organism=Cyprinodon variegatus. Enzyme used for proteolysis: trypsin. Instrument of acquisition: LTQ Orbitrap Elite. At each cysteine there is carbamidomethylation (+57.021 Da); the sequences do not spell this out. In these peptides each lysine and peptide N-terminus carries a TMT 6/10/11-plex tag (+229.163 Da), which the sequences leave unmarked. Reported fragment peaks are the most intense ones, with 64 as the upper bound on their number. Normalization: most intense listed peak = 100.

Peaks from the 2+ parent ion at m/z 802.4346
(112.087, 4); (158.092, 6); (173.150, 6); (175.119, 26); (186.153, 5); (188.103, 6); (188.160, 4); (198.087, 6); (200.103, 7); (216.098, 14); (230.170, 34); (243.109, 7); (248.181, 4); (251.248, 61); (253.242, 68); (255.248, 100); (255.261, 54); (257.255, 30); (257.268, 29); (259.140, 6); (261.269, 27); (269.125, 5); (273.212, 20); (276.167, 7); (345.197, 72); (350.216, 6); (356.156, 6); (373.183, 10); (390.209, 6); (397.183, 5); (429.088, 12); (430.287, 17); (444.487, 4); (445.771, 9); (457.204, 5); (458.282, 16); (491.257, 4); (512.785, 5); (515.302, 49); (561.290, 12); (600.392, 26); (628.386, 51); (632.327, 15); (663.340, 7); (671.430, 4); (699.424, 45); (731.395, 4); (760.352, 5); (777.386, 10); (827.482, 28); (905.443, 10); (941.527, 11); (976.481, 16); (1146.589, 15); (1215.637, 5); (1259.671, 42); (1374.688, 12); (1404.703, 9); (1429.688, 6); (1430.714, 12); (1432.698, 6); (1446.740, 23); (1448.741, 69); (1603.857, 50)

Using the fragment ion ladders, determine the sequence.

The precursor ion (m/z 802.4346, charge 2+) has a neutral mass of 1602.855 Da.

y series, C-terminal end first, starting from the mass of water plus a proton (19.018):
y1 175.119: +156.101 = R
y2 276.167: +101.048 = T
y3 390.209: +114.042 = N
y4 491.257: +101.048 = T
y6 663.340: +172.083 = perhaps A + T (order unknown)
y7 777.386: +114.046 = N
y8 905.443: +128.057 = Q
y9 976.481: +71.038 = A
y11 1146.589: +170.108 = perhaps A + V, or G + L/I (order unknown)
y12 1259.671: +113.082 = L/I
Whole peptide (MH+) minus the last y ion: 344.19 = D with the terminal +229.16

With a proton (1.007) as the starting point, the b ladder from the N-terminus reads:
b1 345.197: +344.190 = D with the terminal +229.16
b2 458.282: +113.085 = L/I
b3 515.302: +57.020 = G
b4 628.386: +113.084 = L/I
b5 699.424: +71.038 = A
b6 827.482: +128.058 = Q
b7 941.527: +114.045 = N

That gives DLGLAQN<172.083>TNTR; these steps do not settle the rest. Mass does not tell L from I, so L stands for either.

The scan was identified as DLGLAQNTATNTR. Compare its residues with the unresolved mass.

Gap 172.083 -> TA (172.085)
Peptide mass: 1602.853 Da (calculated).

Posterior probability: 99%
Ion assignments:
112.087: Imm-R-NH3
158.092: y(1)-NH3
175.119: y(1)
230.170: intact tag
259.140: y(2)-NH3
276.167: y(2)
345.197: b(1)
373.183: y(3)-NH3
390.209: y(3)
430.287: a(2)
458.282: b(2)
491.257: y(4)
515.302: b(3)
600.392: a(4)
628.386: b(4)
663.340: y(6)
671.430: a(5)
699.424: b(5)
760.352: y(7)-NH3
777.386: y(7)
827.482: b(6)
905.443: y(8)
941.527: b(7)
976.481: y(9)
1146.589: y(11)
1259.671: y(12)
1603.857: parent